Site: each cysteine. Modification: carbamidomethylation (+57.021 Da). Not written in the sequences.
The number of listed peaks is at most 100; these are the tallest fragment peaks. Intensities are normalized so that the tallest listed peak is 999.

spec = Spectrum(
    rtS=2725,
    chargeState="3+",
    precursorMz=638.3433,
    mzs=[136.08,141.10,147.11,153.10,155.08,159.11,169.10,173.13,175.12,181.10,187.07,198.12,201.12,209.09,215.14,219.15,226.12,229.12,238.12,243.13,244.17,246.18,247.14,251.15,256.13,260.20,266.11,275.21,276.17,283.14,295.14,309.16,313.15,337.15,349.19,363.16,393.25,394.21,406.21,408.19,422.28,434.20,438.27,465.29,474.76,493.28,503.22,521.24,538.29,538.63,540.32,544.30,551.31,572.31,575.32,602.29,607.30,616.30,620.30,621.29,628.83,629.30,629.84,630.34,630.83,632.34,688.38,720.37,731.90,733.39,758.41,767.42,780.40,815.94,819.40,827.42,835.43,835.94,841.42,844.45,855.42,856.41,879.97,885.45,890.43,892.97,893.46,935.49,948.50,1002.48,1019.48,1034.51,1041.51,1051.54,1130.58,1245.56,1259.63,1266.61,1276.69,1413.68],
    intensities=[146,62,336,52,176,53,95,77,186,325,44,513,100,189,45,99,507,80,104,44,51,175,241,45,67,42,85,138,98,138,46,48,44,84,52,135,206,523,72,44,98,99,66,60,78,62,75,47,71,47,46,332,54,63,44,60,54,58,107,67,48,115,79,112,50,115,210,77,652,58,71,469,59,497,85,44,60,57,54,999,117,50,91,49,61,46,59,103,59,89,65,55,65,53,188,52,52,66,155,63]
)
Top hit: (+26.02)-QAGPASVPLRTEEEFKK
Est. probability: 0.80
Precursor neutral mass: 1912.008 Da
Identified fragments:
147.11	y(1)
275.21	y(2)
422.28	y(3)
1276.69	y(10)
688.38	y(11) 2+
731.90	y(12) 2+
767.42	y(13) 2+
815.94	y(14) 2+
844.45	y(15) 2+
879.97	y(16) 2+
155.08	b(1)
226.12	b(2)
283.14	b(3)
629.84	y(10)-H2O 2+
630.34	y(10)-NH3 2+
758.41	y(13)-H2O 2+
835.94	y(15)-NH3 2+
209.09	b(2)-NH3
266.11	b(3)-NH3
363.16	b(4)-NH3
434.20	b(5)-NH3
521.24	b(6)-NH3
620.30	b(7)-NH3
544.30	b(11)-NH3 2+
198.12	a(2)
632.34	precursor-H2O 3+
141.10	int(PA-CO)
169.10	int(PA)
238.12	int(PAS-H2O)
256.13	int(PAS)
276.17	int(FK)
313.15	int(GPAS)

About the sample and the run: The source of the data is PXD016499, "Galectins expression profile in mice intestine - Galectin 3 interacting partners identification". The material is from Mus musculus. The sample: strain: C57BL/6; material: jejunum enterocytes. Digestion was done with trypsin. The technique used to fragment the peptides was HCD.